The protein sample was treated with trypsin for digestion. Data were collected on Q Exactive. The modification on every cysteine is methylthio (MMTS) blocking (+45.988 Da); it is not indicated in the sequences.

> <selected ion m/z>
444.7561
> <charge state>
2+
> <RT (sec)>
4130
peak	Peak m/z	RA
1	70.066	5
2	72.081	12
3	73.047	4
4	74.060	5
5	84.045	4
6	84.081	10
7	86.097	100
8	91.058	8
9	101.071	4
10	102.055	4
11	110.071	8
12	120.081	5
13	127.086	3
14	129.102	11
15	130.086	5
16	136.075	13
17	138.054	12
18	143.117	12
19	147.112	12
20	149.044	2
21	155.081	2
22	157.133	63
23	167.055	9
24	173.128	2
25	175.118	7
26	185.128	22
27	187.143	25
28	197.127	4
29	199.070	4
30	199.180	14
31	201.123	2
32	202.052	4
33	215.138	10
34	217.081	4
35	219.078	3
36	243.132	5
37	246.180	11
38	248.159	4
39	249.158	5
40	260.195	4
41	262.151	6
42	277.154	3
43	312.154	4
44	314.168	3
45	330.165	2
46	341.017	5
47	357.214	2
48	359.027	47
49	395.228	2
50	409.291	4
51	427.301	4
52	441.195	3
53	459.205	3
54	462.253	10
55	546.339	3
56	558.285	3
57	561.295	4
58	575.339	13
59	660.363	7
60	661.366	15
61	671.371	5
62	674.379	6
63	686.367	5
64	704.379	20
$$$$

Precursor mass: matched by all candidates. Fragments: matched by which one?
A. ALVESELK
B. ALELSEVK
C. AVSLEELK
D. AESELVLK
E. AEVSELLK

Option B: ALELSEVK. Count of matched b and y ions: 4 for A, 7 for B, 2 for C, 2 for D and 2 for E.

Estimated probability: 99%
Annotated peaks:
* 72.081 = imm. V
* 84.045 = imm. E-H2O
* 84.081 = imm. K-NH3
* 86.097 = imm. L/I
* 102.055 = imm. E
* 129.102 = y1-H2O
* 130.086 = y1-NH3
* 147.112 = y1
* 157.133 = a2
* 173.128 = int. LS-CO
* 185.128 = b2
* 199.070 = int. SE-H2O
* 201.123 = int. LS
* 215.138 = int. LE-CO
* 217.081 = int. SE
* 243.132 = int. LE
* 246.180 = y2
* 312.154 = int. ELS-H2O
* 314.168 = b3
* 330.165 = int. ELS
* 357.214 = y3-H2O
* 459.205 = int. ELSE
* 462.253 = y4
* 575.339 = y5
* 686.367 = y6-H2O
* 704.379 = y6